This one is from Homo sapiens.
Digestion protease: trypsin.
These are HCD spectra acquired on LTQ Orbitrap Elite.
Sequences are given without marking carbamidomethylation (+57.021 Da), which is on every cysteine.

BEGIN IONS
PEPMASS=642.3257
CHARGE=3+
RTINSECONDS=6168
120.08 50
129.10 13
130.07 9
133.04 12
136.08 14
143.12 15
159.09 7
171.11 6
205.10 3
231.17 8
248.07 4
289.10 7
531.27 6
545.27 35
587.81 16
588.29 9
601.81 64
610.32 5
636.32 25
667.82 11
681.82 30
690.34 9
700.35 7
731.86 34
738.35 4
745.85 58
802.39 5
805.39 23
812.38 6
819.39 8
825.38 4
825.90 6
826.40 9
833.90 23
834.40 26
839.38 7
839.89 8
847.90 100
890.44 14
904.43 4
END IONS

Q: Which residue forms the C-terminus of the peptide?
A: Valine, written V.

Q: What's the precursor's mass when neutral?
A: The neutral mass is 1923.955 Da, from (m/z − 1.00728) × 3.

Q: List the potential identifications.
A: RCRDQLPYICQFGIV (0.99)

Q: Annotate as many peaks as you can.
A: 120.08 Imm-F, 133.04 Imm-C(cam), 136.08 Imm-Y, 143.12 int GI-CO, 171.11 int GI, 205.10 int FG, 231.17 y2, 289.10 int CQ, 545.27 b8 2+, 601.81 b9 2+, 636.32 precursor-H2O 3+, 681.82 b10 2+, 745.85 b11 2+, 812.38 b6-NH3, 819.39 b12 2+, 839.38 b13-NH3 2+, 839.89 b13-NH3 2+ isotope, 847.90 b13 2+, 904.43 b14 2+

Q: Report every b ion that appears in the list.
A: b8, b9, b10, b11, b12, b13 and b14.

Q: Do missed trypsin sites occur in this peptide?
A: The missed-cleavage count is 2, with no cut after R1 and R3.

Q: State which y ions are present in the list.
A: y2.

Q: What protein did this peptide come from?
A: Tetranectin (CLEC3B, P05452), residues 188 to 202.